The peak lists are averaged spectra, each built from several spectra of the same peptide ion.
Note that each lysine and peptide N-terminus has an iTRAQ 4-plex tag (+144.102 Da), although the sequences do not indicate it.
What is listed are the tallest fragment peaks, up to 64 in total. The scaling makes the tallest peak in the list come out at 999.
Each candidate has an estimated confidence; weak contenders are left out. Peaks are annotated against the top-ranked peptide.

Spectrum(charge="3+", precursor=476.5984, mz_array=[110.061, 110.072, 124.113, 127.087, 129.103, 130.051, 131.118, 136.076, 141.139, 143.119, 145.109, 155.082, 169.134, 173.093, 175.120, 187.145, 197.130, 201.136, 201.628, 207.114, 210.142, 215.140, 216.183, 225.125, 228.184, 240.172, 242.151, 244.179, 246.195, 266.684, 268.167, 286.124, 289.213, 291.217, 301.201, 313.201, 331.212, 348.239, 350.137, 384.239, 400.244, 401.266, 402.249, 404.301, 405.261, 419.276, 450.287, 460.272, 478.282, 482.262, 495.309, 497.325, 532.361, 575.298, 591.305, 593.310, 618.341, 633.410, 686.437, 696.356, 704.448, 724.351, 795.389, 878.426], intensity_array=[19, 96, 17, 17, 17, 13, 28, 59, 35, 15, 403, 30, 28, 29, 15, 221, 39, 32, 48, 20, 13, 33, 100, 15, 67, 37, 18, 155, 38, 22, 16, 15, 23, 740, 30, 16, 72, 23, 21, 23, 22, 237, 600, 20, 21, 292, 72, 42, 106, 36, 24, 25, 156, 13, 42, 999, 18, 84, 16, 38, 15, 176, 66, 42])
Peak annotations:
mz,ion
145.11,cleaved tag
155.08,AT-H2O internal
173.09,AT internal
187.15,TL-CO internal
197.13,TL-H2O internal
201.63,y2-NH3(2+)
210.14,y2(2+)
215.14,TL internal
216.18,a1
242.15,LQ internal
244.18,b1
266.68,y3(2+)
291.22,y1
313.20,b2-H2O
331.21,b2
350.14,SFD internal
401.27,y2-H2O
402.25,y2-NH3
419.28,y2
450.29,a3
460.27,b3-H2O
478.28,b3
532.36,y3
575.30,b4-H2O
593.31,b4
633.41,y4
686.44,y5-H2O
696.36,a5
704.45,y5
724.35,b5
795.39,b6
878.43,b7-H2O
Possible identities:
1. VSFDMATLQK - confident
PTMs: only the fixed ones | Monoisotopic mass: 1426.7734 Da | Intensity explained: 84% | Cleavages seen: 9 of 9 | Order taken from the database: none

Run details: The biological material was derived from Plasmodium falciparum. Note that fragmentation was by HCD.